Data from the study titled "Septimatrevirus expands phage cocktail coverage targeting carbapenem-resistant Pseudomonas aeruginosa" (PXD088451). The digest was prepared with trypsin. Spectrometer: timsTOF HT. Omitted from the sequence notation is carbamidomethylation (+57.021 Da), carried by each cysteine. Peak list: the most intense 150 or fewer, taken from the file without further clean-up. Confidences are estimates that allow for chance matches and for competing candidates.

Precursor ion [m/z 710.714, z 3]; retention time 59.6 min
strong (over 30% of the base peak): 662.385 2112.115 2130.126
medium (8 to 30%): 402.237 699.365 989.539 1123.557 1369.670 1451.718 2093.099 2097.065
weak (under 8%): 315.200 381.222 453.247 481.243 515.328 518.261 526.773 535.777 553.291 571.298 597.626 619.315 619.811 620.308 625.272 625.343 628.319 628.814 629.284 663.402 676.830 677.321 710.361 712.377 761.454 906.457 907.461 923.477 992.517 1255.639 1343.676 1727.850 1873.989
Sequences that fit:
1) QQEIKAAATEANNVFLSPAK (firm, 99%)
Molecular formula: C93H152N26O31; Share of listed intensity explained: 51%; Observed mass: 2129.120 Da
Marked peaks: 315.200 -> y3+ +PAK, 402.237 -> y4+ +S, 515.328 -> y5+ +L, 662.385 -> y6+ +F, 761.454 -> y7+ +V, 989.539 -> y9+ +NN, 1873.989 -> y18+, 625.343 -> y18+++, 535.777 -> b10++, 571.298 -> b11++ +A, 1255.639 -> b12+ +N, 628.319 -> b12++, 1369.670 -> b13+ +N, 992.517 -> b19++, 1343.676 -> y13-H2O+, 481.243 -> b4-H2O+, 923.477 -> b9-H2O+, 526.773 -> b10-H2O++, 1123.557 -> b11-H2O+, 619.315 -> b12-H2O++, 676.830 -> b13-NH3++, 1451.718 -> b14-NH3+, 2130.126 -> prec+